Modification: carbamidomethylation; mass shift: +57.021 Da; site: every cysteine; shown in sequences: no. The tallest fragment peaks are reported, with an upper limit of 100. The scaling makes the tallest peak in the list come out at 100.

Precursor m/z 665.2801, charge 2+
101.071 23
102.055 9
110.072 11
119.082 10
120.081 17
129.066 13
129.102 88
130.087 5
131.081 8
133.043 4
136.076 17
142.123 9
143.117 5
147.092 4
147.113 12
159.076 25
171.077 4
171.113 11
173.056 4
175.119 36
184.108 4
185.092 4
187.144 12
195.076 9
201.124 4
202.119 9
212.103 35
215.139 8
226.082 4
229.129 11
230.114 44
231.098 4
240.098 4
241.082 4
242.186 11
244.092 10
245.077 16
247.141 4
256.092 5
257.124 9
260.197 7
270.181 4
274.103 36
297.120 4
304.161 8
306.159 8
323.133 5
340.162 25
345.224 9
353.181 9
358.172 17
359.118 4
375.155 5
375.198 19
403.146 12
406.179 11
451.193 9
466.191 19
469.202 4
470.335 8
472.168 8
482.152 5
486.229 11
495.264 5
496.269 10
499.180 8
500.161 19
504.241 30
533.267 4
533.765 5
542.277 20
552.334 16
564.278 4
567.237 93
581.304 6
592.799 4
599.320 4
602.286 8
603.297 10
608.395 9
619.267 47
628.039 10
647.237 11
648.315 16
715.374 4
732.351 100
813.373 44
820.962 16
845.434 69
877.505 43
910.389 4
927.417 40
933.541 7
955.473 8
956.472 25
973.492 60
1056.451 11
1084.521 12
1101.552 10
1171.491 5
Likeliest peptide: TGDENFVTCMR (99%)
Modifications: only the fixed ones
Precursor error: -2.5 ppm
Bonds covered: 8 of 10
Source protein: DUF1907 domain-containing protein (NEMVEDRAFT_v1g110650, A7SA42)
Protein positions: 156-166
Organism: Nematostella vectensis
Neutral mass: 1328.546 Da
Order not fixed by the main ion series: T1-G2, F6-V7
Peaks accounted for: 102.055 (Imm-E) | 120.081 (Imm-F) | 131.081 (a2) | 133.043 (Imm-C(cam)) | 159.076 (b2) | 175.119 (y1) | 256.092 (b3-H2O) | 274.103 (b3) | 306.159 (y2) | 359.118 (internal DEN) | 403.146 (b4) | 466.191 (y3) | 499.180 (b5-H2O) | 500.161 (b5-NH3) | 567.237 (y4) | 647.237 (b6-NH3) | 813.373 (y6) | 910.389 (y7-NH3) | 927.417 (y7) | 1056.451 (y8) | 1171.491 (y9)
Looks chimeric with: GATQQILDEAER [z=2] - 129.066 (b2) | 230.114 (b3) | 304.161 (y2) | 358.172 (b4) | 375.198 (y3) | 486.229 (b5) | 504.241 (y4) | 619.267 (y5) | 732.351 (y6) | 845.434 (y7) | 956.472 (b9) | 973.492 (y8) | 1101.552 (y9)

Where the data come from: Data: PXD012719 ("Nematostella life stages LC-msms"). Taxonomy: Nematostella vectensis. The digesting enzyme was trypsin. For these measurements the instrument was Q Exactive and fragmentation was done by HCD.